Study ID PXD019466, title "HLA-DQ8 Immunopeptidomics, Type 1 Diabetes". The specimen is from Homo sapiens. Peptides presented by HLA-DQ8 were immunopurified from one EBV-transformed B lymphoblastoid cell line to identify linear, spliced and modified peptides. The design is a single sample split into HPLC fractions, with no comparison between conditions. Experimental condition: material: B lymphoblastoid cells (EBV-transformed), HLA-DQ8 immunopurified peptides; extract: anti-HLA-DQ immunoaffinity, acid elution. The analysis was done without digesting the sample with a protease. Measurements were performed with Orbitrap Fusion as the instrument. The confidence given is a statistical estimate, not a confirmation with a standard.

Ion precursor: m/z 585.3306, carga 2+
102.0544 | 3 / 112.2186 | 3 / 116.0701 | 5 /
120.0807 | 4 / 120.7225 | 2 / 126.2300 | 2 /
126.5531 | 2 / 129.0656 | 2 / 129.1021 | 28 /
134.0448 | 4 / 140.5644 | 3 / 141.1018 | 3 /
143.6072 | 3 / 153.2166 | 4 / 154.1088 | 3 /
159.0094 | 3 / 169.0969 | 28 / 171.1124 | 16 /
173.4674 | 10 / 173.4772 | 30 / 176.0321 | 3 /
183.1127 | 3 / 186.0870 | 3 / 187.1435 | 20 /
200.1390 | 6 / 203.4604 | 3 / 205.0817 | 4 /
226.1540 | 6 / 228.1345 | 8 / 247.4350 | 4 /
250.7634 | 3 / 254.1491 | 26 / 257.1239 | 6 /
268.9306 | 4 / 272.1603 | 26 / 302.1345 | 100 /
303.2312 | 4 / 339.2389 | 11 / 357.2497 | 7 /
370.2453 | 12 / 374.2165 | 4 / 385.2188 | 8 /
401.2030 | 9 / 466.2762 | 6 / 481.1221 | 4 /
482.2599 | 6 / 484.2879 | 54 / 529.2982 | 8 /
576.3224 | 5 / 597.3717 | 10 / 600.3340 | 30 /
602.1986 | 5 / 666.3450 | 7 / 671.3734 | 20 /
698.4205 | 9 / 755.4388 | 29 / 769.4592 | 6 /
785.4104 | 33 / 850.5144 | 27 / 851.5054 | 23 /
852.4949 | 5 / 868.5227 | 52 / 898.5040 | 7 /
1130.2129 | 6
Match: IGTLNAAKVPAD [confident, 99%]
Theoretical neutral mass: 1168.6452 Da; Explained intensity: 60%; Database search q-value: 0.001; Stretches of unproven order: I1-G2
Ion assignments: {"302.1345": "y3", "868.5227": "b9", "785.4104": "y8", "600.3340": "y6", "169.0969": "internal PA", "850.5144": "b9-18", "272.1603": "b3", "254.1491": "b3-18", "851.5054": "b9-17", "671.3734": "y7", "171.1124": "b2", "370.2453": "internal AAKV", "401.2030": "y4", "529.2982": "y5", "228.1345": "internal LN", "385.2188": "internal NAAK", "898.5040": "y9", "769.4592": "b8", "257.1239": "internal NAA", "200.1390": "internal AK", "482.2599": "b5-17", "576.3224": "prec-18^2", "134.0448": "y1", "205.0817": "y2", "186.0870": "internal NA", "141.1018": "internal PA-28"}